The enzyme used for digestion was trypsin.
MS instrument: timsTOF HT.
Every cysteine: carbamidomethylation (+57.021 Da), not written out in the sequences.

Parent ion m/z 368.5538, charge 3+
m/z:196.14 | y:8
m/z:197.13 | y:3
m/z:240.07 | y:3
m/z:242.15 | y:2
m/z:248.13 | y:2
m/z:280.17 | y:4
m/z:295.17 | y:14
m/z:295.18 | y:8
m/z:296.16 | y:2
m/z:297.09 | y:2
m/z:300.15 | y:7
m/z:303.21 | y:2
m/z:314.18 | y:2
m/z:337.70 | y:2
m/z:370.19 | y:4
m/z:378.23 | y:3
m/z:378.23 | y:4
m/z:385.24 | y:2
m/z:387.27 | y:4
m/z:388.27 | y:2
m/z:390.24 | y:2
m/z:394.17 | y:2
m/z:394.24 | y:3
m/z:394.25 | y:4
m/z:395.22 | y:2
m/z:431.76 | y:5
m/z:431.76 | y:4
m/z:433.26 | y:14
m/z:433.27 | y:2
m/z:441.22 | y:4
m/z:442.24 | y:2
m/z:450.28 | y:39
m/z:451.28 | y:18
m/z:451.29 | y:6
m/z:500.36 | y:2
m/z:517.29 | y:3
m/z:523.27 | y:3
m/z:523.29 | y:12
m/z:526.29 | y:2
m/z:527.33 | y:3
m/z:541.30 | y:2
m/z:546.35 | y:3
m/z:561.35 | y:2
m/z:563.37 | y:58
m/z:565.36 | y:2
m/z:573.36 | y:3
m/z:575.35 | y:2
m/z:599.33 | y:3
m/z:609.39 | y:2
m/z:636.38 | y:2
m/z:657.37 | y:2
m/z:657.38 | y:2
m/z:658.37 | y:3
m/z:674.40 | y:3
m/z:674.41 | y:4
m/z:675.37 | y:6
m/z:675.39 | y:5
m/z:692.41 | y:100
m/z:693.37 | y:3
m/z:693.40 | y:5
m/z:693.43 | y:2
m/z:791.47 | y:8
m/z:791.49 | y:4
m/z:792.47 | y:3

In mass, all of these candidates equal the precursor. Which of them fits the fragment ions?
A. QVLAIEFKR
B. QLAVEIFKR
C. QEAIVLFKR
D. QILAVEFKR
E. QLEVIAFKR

QLAVEIFKR (B). The number of matched b and y ions is 3 for A, 8 for B, 5 for C, 4 for D and 4 for E.

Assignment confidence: 0.99
Peaks accounted for: 242.15 b2; 295.18 b3-H2O; 296.16 b3-NH3; 303.21 y2; 337.70 y5-H2O++; 394.25 b4-H2O; 395.22 b4-NH3; 431.76 y7++; 433.26 y3-NH3; 450.28 y3; 523.29 b5-H2O; 541.30 b5; 546.35 y4-NH3; 563.37 y4; 636.38 b6-H2O; 674.40 y5-H2O; 675.39 y5-NH3; 692.41 y5; 791.47 y6